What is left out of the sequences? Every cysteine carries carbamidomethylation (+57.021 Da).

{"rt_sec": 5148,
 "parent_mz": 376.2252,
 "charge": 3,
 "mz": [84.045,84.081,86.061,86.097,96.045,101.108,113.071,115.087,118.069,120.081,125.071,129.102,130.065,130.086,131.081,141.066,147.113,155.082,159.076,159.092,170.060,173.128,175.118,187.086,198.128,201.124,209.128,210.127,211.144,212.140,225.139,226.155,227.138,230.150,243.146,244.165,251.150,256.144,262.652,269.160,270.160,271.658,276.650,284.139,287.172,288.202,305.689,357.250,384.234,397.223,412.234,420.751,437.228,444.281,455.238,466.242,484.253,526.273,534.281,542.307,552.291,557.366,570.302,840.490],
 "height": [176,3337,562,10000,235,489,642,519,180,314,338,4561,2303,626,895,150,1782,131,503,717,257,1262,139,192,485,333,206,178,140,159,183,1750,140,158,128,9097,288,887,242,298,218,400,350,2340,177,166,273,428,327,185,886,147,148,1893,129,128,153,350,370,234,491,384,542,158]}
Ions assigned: y1 = 147.113, y2 = 244.165, y3 = 357.250, y4 = 444.281, y5 = 557.366, y7 = 840.490, y7(2+) = 420.751, b2 = 159.076, b3 = 287.172, b5 = 570.302, y1-H2O = 129.102, y1-NH3 = 130.086, y2-H2O = 226.155, y2-NH3 = 227.138, y7-NH3(2+) = 412.234, b2-H2O = 141.066, b3-H2O = 269.160, b5-H2O = 552.291, b5-H2O(2+) = 276.650, a2 = 131.081, a5 = 542.307, internal IS-CO = 173.128, internal IS = 201.124, internal LP = 211.144, internal TK-H2O = 212.140, internal TK = 230.150, internal PW-CO = 256.144, internal PW = 284.139, internal PWI = 397.223, internal PWIS = 484.253, imm(K-NH3) = 84.081, imm(L/I) = 86.097, imm(K) = 101.108, imm(W) = 159.092
First choice: GTKPWISLPK
Est. probability: 99%
Could also be: none
Mods: none; Share of listed intensity explained: 82%; Bond coverage: 7 of 9; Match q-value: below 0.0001; Neutral mass: 1125.654 Da; Stretches of unproven order: G1-T2, P4-W5

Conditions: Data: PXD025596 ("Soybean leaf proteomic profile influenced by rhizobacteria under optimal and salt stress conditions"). organism=Glycine max. Protease for the digest: trypsin. Run on Q Exactive HF.